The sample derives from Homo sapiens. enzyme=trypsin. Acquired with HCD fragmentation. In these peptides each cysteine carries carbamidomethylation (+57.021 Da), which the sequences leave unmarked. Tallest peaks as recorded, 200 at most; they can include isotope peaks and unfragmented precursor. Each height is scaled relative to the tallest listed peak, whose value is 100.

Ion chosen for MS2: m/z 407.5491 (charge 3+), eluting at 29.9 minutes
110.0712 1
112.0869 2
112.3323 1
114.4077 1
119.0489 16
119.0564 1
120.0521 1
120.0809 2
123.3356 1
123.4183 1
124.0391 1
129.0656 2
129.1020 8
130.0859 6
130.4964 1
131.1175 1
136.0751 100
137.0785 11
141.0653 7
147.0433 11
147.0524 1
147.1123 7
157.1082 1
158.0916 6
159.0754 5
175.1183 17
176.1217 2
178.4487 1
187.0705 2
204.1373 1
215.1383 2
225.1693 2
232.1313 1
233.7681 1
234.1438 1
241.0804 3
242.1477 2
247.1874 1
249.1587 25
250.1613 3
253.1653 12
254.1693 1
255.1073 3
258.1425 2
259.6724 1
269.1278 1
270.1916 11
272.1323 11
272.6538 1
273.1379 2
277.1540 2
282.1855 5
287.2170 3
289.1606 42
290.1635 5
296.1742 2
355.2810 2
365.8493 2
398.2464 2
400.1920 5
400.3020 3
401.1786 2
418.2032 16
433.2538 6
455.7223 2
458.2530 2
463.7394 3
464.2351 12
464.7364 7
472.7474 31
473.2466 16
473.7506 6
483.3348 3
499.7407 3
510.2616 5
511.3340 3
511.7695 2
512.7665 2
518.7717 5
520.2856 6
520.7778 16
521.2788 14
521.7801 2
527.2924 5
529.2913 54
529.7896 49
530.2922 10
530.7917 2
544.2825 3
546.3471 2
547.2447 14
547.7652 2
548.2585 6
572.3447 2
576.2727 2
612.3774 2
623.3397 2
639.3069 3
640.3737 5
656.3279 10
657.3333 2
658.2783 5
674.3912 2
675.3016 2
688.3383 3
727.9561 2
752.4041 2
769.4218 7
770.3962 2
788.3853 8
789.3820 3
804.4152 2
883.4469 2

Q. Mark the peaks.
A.
mz,ion
175.1183,y1 +R
289.1606,y2 +N
418.2032,y3 +E
547.2447,y4 +E
675.3016,y5 +Q
788.3853,y6 +L
472.7474,y7 2+ +R
529.2913,y8 2+ +L
277.1540,b2 +YL
433.2538,b3 +R
674.3912,b5 +LQ
157.1082,y1-H2O
158.0916,y1-NH3
272.1323,y2-NH3
400.1920,y3-H2O
401.1786,y3-NH3
658.2783,y5-NH3
463.7394,y7-H2O 2+
464.2351,y7-NH3 2+
520.2856,y8-H2O 2+
520.7778,y8-NH3 2+
249.1587,a2
242.1477,LQ internal
270.1916,LR internal
398.2464,RLQ internal
511.3340,LRLQ internal
527.2924,RLQE internal
112.0869,Imm-R-NH3
136.0751,Imm-Y
137.0785,Imm-Y isotope
176.1217,y1 isotope
250.1613,a2 isotope
273.1379,y2-NH3 isotope
290.1635,y2 isotope
464.7364,y7-NH3 2+ isotope
473.2466,y7 2+ isotope
473.7506,y7 2+ 2nd isotope
521.2788,y8-NH3 2+ isotope
521.7801,y8-NH3 2+ 2nd isotope
529.7896,y8 2+ isotope
530.2922,y8 2+ 2nd isotope
530.7917,y8 2+ 3rd isotope
789.3820,y6 isotope

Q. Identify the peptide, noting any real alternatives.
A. YLRLQEENR, probability 99%

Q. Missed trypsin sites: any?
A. After R3; 1 in total.

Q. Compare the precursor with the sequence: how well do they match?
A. The m/z should be 407.5509 in theory, so the error is -4.5 ppm.

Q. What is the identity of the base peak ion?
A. m/z 136.0751 is identified as Imm-Y, representing the immonium ion of tyrosine.

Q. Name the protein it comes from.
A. Tripartite motif-containing protein 16-like protein (TRIM16L, Q309B1), residues 169 to 177 (other genes whose proteins hold it: 1).